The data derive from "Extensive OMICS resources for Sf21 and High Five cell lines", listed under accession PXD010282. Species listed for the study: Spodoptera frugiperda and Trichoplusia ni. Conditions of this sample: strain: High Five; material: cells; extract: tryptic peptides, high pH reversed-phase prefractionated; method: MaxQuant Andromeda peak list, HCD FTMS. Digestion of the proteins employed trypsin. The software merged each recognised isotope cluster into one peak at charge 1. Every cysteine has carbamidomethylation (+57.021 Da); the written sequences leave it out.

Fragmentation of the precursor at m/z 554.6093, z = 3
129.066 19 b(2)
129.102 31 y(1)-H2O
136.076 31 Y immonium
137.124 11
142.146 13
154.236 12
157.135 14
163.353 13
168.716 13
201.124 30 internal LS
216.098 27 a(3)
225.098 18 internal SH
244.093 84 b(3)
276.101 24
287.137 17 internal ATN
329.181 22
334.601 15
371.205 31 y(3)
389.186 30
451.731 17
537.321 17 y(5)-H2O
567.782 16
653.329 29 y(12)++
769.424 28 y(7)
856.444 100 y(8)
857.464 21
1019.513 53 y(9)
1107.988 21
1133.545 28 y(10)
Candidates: {"AGDIATNYSDVALSHK": "99%"}
Theoretical neutral mass: 1660.8057 Da; Backbone bonds with an ion: 8 of 15; Protein match: UDP-glucose 4-epimerase (LOC113494210, A0A7E5VIV4); Taxon: Trichoplusia ni; Measured neutral mass: 1660.806 Da